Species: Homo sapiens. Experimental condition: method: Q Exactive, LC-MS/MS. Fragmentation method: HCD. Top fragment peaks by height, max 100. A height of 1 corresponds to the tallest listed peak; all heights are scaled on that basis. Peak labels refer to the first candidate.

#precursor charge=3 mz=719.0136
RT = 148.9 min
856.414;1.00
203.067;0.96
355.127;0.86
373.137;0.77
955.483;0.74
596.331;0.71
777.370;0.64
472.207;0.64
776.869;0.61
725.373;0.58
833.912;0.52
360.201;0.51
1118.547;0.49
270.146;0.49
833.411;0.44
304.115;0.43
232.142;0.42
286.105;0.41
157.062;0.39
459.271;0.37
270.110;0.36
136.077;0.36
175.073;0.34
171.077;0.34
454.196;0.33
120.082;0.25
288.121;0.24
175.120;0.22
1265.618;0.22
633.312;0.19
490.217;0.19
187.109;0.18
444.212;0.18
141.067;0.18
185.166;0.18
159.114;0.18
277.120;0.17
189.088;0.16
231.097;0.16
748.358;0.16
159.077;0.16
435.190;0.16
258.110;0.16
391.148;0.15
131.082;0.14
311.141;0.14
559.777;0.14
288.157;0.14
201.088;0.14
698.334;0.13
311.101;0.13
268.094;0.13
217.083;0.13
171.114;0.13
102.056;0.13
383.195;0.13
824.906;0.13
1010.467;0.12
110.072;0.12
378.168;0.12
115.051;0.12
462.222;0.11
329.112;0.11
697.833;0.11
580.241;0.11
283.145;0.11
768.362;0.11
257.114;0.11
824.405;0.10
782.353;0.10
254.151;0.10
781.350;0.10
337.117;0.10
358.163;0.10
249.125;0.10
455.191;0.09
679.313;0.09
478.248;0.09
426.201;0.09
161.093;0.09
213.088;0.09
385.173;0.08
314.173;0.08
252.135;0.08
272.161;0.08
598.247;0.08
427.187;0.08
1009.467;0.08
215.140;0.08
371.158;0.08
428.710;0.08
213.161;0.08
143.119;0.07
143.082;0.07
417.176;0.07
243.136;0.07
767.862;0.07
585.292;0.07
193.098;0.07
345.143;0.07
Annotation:
- y1, 175.120
- y2, 232.142
- y3, 360.201
- y4, 459.271
- y5, 596.331
- y6, 725.373
- y7, 856.414
- y7^2+, 428.710
- y8, 955.483
- y8^2+, 478.248
- y9, 1118.547
- y9^2+, 559.777
- y10, 1265.618
- y10^2+, 633.312
- y11^2+, 697.833
- y12^2+, 748.358
- y13^2+, 776.869
- y14^2+, 833.411
- b2, 203.067
- b3, 304.115
- b4, 391.148
- b5, 490.217
- y13-H2O^2+, 767.862
- y13-NH3^2+, 768.362
- y14-H2O^2+, 824.405
- y14-NH3^2+, 824.906
- b3-H2O, 286.105
- b4-H2O, 373.137
- b5-H2O, 472.207
- b6-H2O, 585.292
- a2, 175.073
- a5, 462.222
- int GT-CO, 131.082
- int GT-H2O, 141.067
- int IG-CO, 143.119
- int GT, 159.077
- int SV-CO, 159.114
- int TS-CO, 161.093
- int TS-H2O, 171.077
- int IG, 171.114
- int VI-CO, 185.166
- int SV, 187.109
- int TS, 189.088
- int TE-H2O, 213.088
- int VI, 213.161
- int DT, 217.083
- int TE, 231.097
- int EF-CO, 249.125
- int IGT-H2O, 254.151
- int GTE-H2O, 270.110
- int TSV-H2O, 270.146
- int IGT, 272.161
- int EF, 277.120
- int FY-CO, 283.145
- int GTE, 288.121
- int TSV, 288.157
- int FY, 311.141
- int TEF, 378.168
- int GTEF, 435.190
- E immonium, 102.056
- H immonium, 110.072
- F immonium, 120.082
- Y immonium, 136.077
- y11^2+ M+1, 698.334
- y13^2+ M+1, 777.370
- y14^2+ M+1, 833.912
Leading candidate: SDTSVIGTEFYVMEHVQGR - very high, 99%
Elemental formula: C93H143N25O32S
Precursor error: +6.4 ppm
Share of listed intensity explained: 79%
Bond coverage: 17 of 18
Protein's organism: Homo sapiens
Stretches of unproven order: S1-D2